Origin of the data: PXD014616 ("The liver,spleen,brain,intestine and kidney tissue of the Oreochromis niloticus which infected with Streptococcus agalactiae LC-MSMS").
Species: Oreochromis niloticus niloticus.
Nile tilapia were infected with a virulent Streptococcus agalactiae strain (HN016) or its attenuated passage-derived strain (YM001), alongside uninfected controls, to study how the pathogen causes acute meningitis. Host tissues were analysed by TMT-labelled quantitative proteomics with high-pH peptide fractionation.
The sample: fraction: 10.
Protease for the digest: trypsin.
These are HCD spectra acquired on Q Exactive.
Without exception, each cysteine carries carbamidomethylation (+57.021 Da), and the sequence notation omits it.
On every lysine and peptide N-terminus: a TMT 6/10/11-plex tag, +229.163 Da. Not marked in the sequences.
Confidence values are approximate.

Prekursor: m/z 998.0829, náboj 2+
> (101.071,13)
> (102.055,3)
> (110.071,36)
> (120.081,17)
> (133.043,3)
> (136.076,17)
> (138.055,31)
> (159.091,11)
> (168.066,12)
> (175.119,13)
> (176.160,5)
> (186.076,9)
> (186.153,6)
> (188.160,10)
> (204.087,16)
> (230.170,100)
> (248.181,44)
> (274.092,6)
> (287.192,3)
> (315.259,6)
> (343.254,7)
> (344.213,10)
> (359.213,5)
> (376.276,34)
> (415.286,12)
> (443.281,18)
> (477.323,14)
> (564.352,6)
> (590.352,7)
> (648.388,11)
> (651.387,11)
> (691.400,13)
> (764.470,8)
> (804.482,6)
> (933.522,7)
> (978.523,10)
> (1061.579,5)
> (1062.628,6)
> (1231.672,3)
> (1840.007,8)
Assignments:
376.276: y1+
477.323: y2+
564.352: y3+
651.387: y4+
764.470: y5+
1062.628: y9+
287.192: b1+
344.213: b2+
443.281: b3+
590.352: b4+
691.400: b5+
804.482: b6+
933.522: b7+
1061.579: b9+
1231.672: b11+
415.286: a3+
102.055: Imm-E
120.081: Imm-F
230.170: whole tag
Leading candidate: GGVFTLEGAGLLSSTK [99%]
Modified residues: only the fixed ones; Chemical formula: C84[13C]8H153N19[15N]2O27; Mass error: +2.9 ppm; Bond coverage: 13 of 15; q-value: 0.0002; Measured neutral mass: 1994.151 Da